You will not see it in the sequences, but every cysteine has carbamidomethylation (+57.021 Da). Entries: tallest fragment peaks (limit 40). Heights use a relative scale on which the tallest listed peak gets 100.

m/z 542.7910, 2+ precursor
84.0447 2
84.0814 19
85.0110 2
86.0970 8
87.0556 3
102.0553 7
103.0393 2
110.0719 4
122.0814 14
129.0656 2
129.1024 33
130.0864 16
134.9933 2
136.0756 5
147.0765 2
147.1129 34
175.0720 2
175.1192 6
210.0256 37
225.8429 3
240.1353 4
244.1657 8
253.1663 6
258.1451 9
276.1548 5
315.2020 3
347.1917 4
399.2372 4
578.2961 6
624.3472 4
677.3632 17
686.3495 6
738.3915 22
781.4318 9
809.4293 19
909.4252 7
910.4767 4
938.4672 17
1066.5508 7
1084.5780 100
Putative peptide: LREPGANAEK [confident, 99%]
Modifications: none
Monoisotopic mass: 1083.5673 Da
Protein match: Serine/threonine-protein kinase GIN4 (GIN4, Q12263)
Organism: Saccharomyces cerevisiae
Measured neutral mass: 1083.567 Da
Order not shown by the fragments: L1-E3, P4-A6
Peak identities:
1084.5780	parent
147.1129	y1
129.1024	y1-H2O
738.3915	b7
84.0814	Imm-K-NH3
809.4293	b8
938.4672	b9
130.0864	y1-NH3
781.4318	a8
258.1451	y2-H2O
86.0970	Imm-L/I
102.0553	Imm-E
253.1663	b2-NH3
686.3495	y7
276.1548	y2
624.3472	b6
910.4767	a9
399.2372	b3
347.1917	y3
87.0556	Imm-N
84.0447	Imm-E-H2O

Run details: Species in the dataset: Chlamydomonas reinhardtii and Saccharomyces cerevisiae. Sample details: material: cell lysate; medium: full medium with 2% glucose; extract: GFP-Trap co-immunoprecipitation, on-bead tryptic digest. The peptides come from proteins digested with trypsin. Recorded on Q Exactive HF. Fragments with a clear isotope pattern were recalculated as singly charged ions.